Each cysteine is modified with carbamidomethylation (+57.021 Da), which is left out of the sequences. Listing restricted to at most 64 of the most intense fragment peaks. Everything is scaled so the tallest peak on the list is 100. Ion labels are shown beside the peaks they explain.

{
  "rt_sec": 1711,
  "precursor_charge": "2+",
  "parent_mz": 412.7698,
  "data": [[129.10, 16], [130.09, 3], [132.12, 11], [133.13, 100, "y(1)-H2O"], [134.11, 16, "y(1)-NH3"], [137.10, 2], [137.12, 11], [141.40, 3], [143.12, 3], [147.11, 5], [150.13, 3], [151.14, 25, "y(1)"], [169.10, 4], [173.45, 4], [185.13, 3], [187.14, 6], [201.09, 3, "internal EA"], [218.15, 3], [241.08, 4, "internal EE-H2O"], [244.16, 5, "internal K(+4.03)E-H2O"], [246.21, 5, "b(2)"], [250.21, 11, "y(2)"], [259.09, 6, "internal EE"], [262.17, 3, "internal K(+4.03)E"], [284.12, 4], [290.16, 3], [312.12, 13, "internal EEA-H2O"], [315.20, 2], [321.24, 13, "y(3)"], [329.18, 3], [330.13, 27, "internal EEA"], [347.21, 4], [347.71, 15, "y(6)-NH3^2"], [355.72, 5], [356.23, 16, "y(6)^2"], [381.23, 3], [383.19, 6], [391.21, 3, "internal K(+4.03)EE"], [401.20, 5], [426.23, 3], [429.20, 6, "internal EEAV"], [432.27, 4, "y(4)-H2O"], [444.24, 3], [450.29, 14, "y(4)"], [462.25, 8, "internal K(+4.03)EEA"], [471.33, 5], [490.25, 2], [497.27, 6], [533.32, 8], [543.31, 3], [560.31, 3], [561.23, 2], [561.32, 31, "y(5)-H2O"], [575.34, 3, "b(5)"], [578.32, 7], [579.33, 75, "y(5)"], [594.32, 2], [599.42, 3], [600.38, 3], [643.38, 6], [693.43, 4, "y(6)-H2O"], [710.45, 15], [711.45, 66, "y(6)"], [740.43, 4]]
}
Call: IK(+4.03)EEAVK(+4.03), 99%
Modified residues: a SILAC label on K2 and a SILAC label on K7
Elemental formula: C36H57[2H]8N9O12
Error: -0.5 ppm
Backbone bonds with an ion: 6 of 6
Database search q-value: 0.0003
Species: Homo sapiens
Residues the ladder does not order: none

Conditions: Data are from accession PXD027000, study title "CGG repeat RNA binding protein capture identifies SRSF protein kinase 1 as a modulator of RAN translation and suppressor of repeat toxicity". The sample under study is from Homo sapiens. Experimental condition: strain: HEK293T; material: cells; extract: FLAG pull-down of PP7-tagged RNA. Digestion of the proteins employed trypsin. Tandem mass spectra were obtained on Orbitrap Fusion by means of HCD fragmentation.